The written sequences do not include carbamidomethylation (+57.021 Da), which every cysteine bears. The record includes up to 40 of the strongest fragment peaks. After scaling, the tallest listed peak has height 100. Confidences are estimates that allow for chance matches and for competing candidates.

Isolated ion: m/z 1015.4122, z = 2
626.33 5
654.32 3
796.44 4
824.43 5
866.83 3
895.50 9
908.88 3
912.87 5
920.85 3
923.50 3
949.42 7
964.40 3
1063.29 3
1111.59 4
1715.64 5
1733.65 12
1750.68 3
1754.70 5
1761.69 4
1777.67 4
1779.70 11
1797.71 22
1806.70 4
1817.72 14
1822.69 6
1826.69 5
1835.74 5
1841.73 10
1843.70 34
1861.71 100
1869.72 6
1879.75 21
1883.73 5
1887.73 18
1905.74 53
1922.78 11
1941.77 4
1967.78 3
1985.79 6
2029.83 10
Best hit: not identified
Precursor neutral mass: 2028.810 Da

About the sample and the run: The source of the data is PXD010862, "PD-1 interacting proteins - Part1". Taxonomy: Mus musculus. Sample conditions: material: CD4+ effector T cells; extract: Strep-Tactin affinity purification of PD-1 complexes. The protein sample was treated with trypsin for digestion. The experiment used Orbitrap Fusion Lumos as its mass spectrometer. Peaks come from MaxQuant's processed lists, in which most multiply charged fragments are given as 1+.